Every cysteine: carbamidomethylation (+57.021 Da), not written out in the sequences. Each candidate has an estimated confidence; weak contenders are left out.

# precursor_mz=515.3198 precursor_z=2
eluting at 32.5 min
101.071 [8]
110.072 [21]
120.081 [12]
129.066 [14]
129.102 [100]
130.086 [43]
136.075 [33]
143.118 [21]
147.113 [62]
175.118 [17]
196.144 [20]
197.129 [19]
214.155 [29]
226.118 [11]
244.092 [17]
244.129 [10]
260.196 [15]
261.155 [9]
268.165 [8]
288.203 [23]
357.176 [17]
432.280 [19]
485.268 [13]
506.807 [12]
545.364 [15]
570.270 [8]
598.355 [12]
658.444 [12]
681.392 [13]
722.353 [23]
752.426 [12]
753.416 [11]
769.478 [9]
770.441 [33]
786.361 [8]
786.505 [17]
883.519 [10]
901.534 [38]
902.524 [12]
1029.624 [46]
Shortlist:
#1 KDQLLTAIK 99%
Modifications: none
Calculated monoisotopic mass: 1028.6230 Da
Bond coverage: 7 of 8
Source protein: Collagen alpha-6(VI) chain (Col6a6, Q8C6K9)
Marked peaks: 147.113 is y1, 260.196 is y2, 432.280 is y4, 545.364 is y5, 658.444 is y6, 786.505 is y7, 901.534 is y8, 244.129 is b2, 485.268 is b4, 598.355 is b5, 770.441 is b7, 883.519 is b8, 129.102 is y1-H2O, 130.086 is y1-NH3, 769.478 is y7-NH3, 226.118 is b2-H2O, 681.392 is b6-H2O, 752.426 is b7-H2O, 753.416 is b7-NH3, 506.807 is precursor-NH3²⁺, 1029.624 is precursor, 244.092 is internal DQ, 357.176 is internal DQL, 101.071 is imm. Q

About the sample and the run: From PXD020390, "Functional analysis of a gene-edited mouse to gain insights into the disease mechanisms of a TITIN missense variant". Sample from Mus musculus. The sample: material: heart. Digestion of the proteins employed trypsin. These spectra were measured on Q Exactive.